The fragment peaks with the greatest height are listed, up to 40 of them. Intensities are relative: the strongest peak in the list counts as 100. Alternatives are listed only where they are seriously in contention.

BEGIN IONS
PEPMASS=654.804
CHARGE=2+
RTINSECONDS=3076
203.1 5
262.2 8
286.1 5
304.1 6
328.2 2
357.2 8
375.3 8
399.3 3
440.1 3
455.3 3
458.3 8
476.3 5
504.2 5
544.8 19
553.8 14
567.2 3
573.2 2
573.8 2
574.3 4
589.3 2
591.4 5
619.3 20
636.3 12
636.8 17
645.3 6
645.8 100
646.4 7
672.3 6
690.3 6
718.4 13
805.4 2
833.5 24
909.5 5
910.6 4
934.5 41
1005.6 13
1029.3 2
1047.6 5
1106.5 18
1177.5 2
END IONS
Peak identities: 262.2 y2, 504.2 y4, 619.3 y5, 718.4 y6, 833.5 y7, 934.5 y8, 1005.6 y9, 1106.5 y10, 553.8 y10++, 1177.5 y11, 589.3 y11++, 203.1 b2, 304.1 b3, 476.3 b5, 591.4 b6, 690.3 b7, 805.4 b8, 1047.6 b10, 544.8 y10-H2O++, 286.1 b3-H2O, 357.2 b4-H2O, 458.3 b5-H2O, 573.2 b6-H2O, 672.3 b7-H2O, 645.8 parent-H2O++
Candidate: MATATDVDEISR 0.99
PTMs: none
Formula: C52H89N15O22S
Monoisotopic mass: 1307.6027 Da
Explained intensity: 81%
Backbone bonds with an ion: 9 of 11
Neutral mass: 1307.593 Da
Residues the ladder does not order: E9-I10, S11-R12

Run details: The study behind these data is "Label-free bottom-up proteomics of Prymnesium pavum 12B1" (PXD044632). Source organism: Prymnesium parvum. Experimental condition: strain: 12B1; material: lyophilized cell pellet; extract: tryptic peptides (urea/SDS lysate). The peptides come from proteins digested with trypsin. The mass spectrometer used was Orbitrap Fusion, with CID as the fragmentation method. Low-resolution MS/MS; allow 0.5 m/z on fragment masses.